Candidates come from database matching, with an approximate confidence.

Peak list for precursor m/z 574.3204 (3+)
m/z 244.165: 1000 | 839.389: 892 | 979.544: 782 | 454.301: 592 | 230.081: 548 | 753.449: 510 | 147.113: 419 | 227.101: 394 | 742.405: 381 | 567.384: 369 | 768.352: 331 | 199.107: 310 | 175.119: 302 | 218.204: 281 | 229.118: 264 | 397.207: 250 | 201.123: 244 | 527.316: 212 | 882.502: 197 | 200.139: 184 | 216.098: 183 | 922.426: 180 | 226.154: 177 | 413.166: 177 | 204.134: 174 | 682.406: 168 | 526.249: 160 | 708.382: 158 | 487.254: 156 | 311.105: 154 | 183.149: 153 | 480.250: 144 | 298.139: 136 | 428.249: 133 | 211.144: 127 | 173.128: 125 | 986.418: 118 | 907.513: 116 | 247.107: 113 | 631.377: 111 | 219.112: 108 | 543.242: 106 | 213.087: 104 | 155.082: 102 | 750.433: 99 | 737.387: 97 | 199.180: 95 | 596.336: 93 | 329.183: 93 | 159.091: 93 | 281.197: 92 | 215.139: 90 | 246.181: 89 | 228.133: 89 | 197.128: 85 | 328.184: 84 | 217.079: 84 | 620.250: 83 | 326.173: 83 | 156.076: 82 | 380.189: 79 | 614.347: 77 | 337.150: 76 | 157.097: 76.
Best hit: AKVEVSQPEADLPLPK
Estimated confidence: firm, 99%
Modified residues: none
Matched intensity: 45%
Bonds covered: 11 of 15
Protein match: Protein AHNAK2 (AHNAK2, Q8IVF2)
Residues: 5109-5124
Order taken from the database: A1-K2, V3-E4, P8-E9, P13-L14
Annotation:
m/z 244.165: 1000 (y_2) | 839.389: 892 (?) | 979.544: 782 (y_9) | 454.301: 592 (y_4) | 230.081: 548 (?) | 753.449: 510 (y_7) | 147.113: 419 (y_1) | 227.101: 394 (?) | 742.405: 381 (b_7) | 567.384: 369 (y_5) | 768.352: 331 (?) | 199.107: 310 (?) | 175.119: 302 (?) | 218.204: 281 (?) | 229.118: 264 (?) | 397.207: 250 (ADLP internal) | 201.123: 244 (?) | 527.316: 212 (b_5) | 882.502: 197 (?) | 200.139: 184 (b_2) | 216.098: 183 (?) | 922.426: 180 (?) | 226.154: 177 (y_2-H2O) | 413.166: 177 (PEAD internal) | 204.134: 174 (?) | 682.406: 168 (y_6) | 526.249: 160 (PEADL internal) | 708.382: 158 (?) | 487.254: 156 (?) | 311.105: 154 (?) | 183.149: 153 (?) | 480.250: 144 (?) | 298.139: 136 (PEA internal) | 428.249: 133 (b_4) | 211.144: 127 (?) | 173.128: 125 (?) | 986.418: 118 (?) | 907.513: 116 (?) | 247.107: 113 (?) | 631.377: 111 (?) | 219.112: 108 (?) | 543.242: 106 (?) | 213.087: 104 (?) | 155.082: 102 (?) | 750.433: 99 (?) | 737.387: 97 (?) | 199.180: 95 (?) | 596.336: 93 (b_6-H2O) | 329.183: 93 (?) | 159.091: 93 (?) | 281.197: 92 (b_3-H2O) | 215.139: 90 (?) | 246.181: 89 (?) | 228.133: 89 (?) | 197.128: 85 (?) | 328.184: 84 (VEV internal) | 217.079: 84 (?) | 620.250: 83 (?) | 326.173: 83 (DLP internal) | 156.076: 82 (?) | 380.189: 79 (?) | 614.347: 77 (b_6) | 337.150: 76 (?) | 157.097: 76 (?).

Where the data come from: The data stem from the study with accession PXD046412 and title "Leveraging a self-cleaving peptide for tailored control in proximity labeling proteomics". Sample from Homo sapiens. The study tests a T2A self-cleaving peptide and a non-cleavable mutant as matched controls for TurboID proximity labeling, so that the protein of interest is present in both experimental and control setups. It is applied to find interactors of the glucocorticoid receptor and the SARS-CoV-2 nucleocapsid and NSP7 proteins in doxycycline-inducible human cells. Recorded for this sample: material: cells; extract: streptavidin pull-down of biotinylated proteins. Proteolysis was carried out with trypsin. The experiment used Q Exactive HF as its mass spectrometer. The peak lists were processed by MaxQuant, which moves fragments of known charge to their 1+ m/z.